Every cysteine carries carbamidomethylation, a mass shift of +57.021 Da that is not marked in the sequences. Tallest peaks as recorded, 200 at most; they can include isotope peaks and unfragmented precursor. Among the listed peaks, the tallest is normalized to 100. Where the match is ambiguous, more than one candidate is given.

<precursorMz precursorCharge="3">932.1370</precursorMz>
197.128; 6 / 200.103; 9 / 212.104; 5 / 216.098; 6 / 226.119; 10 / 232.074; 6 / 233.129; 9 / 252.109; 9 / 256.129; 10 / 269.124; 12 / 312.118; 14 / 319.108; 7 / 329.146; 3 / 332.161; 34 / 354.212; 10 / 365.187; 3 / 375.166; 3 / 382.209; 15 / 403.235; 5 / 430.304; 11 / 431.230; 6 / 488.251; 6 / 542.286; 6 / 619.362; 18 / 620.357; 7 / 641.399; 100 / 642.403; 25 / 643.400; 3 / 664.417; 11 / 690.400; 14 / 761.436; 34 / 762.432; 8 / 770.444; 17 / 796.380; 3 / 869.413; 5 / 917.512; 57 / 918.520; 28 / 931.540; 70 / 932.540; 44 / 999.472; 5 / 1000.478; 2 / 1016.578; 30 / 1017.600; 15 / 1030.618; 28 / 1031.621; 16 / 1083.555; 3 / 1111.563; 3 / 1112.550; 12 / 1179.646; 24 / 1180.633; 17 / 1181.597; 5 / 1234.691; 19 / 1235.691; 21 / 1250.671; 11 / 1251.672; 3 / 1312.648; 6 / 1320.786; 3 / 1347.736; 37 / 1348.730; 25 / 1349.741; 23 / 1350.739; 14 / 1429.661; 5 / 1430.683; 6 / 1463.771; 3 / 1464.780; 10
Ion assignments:
  200.103 b(2)
  212.104 int(PN)
  232.074 int(CA)
  256.129 int(ASP)
  269.124 int(PNG)
  312.118 b(3)-NH3
  319.108 int(CAS)
  329.146 b(3)
  332.161 int(PAY)
  375.166 int(PYGG)
  382.209 int(PNGL)
  430.304 y(4)
  431.230 int(PAYV)
  488.251 int(PYGGI)
  641.399 y(6)
  642.403 y(6) iso1
  770.444 y(7)
  917.512 y(8)
  918.520 y(8) iso1
  1016.578 y(9)
  1111.563 b(11)-H2O
  1112.550 b(11)-NH3
  1179.646 y(10)
  1250.671 y(11)
  1251.672 y(11) iso1
  1347.736 y(12)
  1348.730 y(12) iso1
  1349.741 y(12) iso2
  1350.739 y(12) iso3
  1429.661 b(14)-H2O
Top hit: QAEANKPYGGICASPAYVFEPNGLLK - fairly confident
Modified residues: only the fixed ones
Chemical formula: C126H192N32O38S
Monoisotopic mass: 2793.3796 Da
Intensity explained: 56%
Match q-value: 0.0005

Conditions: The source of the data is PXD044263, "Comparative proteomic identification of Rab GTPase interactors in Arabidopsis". Biological source: Arabidopsis thaliana. Recorded for this sample: strain: Col-0; material: roots; treatment: naphthyl acetic acid; dose: 5 µM; time: 3 days after treatment (17 days growth); medium: 0.3x Murashige and Skoog, 1% sucrose, liquid; extract: anti-GFP co-immunoprecipitation of crosslinked microsomes. Protease: trypsin. Tandem mass spectra were obtained on Q Exactive.